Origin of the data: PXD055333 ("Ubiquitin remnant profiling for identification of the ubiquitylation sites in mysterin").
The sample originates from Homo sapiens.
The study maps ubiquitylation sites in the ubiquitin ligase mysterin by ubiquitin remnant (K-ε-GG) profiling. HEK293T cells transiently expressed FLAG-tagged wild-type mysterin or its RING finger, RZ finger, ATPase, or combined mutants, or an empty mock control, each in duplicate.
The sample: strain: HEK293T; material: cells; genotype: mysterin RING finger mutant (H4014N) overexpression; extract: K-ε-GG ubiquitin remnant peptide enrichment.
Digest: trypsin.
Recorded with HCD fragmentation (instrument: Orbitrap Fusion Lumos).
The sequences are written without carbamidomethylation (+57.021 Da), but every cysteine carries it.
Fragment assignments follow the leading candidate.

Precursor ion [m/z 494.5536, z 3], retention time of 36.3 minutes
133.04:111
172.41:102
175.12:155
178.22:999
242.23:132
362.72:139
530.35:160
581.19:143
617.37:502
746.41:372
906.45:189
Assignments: 133.04 is imm C(cam), 175.12 is y1, 530.35 is y3, 617.37 is y4, 746.41 is y5, 906.45 is y6
Top candidate: SCEQACESLK(+114.04)R
Probability: 99%
Other candidates: none
PTMs: a diglycine remnant of ubiquitin on K10
Elemental formula: C56H96N20O23S2
Error: -0.6 ppm
Backbone bonds with an ion: 5 of 10
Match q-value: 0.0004
Organism: Homo sapiens
Precursor neutral mass: 1480.639 Da